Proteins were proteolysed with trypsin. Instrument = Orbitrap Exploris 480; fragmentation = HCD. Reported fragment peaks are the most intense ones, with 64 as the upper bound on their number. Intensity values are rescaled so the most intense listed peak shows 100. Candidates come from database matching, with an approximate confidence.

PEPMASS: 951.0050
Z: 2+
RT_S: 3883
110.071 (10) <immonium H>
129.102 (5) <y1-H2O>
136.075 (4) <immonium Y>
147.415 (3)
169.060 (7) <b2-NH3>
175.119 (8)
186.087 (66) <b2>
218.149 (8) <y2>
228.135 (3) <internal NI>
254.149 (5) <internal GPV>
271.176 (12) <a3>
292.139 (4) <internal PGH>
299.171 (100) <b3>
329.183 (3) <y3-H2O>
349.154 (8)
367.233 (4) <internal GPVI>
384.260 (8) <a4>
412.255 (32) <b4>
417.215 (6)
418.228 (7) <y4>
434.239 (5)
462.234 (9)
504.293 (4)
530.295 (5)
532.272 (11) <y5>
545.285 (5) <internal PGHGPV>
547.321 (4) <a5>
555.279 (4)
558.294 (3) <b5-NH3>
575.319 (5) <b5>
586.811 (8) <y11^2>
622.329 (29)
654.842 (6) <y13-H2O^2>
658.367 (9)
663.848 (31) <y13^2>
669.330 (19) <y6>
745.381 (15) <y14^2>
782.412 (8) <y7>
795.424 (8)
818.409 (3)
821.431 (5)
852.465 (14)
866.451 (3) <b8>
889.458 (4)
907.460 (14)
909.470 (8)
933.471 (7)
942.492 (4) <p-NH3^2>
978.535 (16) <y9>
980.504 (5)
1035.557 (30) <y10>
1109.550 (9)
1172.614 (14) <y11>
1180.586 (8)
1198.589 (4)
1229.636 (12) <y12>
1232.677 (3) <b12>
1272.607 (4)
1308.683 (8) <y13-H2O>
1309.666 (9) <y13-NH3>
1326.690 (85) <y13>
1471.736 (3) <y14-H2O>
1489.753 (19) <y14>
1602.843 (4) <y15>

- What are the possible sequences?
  {"ANIIYPGHGPVIHNAEAK": 0.99}

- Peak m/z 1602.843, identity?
  The peak at m/z 1602.843 is the ion y15, which here means the last 15 residues (IYPGHGPVIHNAEAK), charge 1+.

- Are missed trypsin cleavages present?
  None were missed.

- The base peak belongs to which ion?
  At m/z 299.171: b3, corresponding to the first 3 residues (ANI), charge 1+.